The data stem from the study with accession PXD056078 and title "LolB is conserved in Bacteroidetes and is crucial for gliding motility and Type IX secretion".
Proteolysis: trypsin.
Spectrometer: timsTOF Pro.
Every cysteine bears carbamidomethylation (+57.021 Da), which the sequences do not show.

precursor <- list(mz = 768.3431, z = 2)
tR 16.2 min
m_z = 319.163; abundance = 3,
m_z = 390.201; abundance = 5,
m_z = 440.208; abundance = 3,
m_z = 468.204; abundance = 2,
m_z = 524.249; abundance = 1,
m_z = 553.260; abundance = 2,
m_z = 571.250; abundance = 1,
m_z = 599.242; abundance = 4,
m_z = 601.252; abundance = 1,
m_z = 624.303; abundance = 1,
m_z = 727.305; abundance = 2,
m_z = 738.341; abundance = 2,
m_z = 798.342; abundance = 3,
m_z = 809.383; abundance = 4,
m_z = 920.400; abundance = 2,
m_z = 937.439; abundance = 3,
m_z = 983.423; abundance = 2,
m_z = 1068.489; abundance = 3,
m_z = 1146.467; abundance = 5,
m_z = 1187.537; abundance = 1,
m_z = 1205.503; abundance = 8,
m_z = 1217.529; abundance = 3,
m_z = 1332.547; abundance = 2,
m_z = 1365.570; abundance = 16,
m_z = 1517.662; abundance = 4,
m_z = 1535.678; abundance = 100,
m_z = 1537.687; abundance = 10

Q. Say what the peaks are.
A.
319.163 y3
390.201 y4
553.260 y5
624.303 y6
738.341 y7
809.383 y8
937.439 y9
1068.489 y10
1365.570 y12
468.204 b4
599.242 b5
727.305 b6
798.342 b7
983.423 b9
1217.529 b11
1332.547 b12
920.400 y9-NH3
440.208 a4
571.250 a5
1535.678 p

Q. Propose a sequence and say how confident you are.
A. GICHMQANAYAN(+0.98)GK
Estimated probability: 99%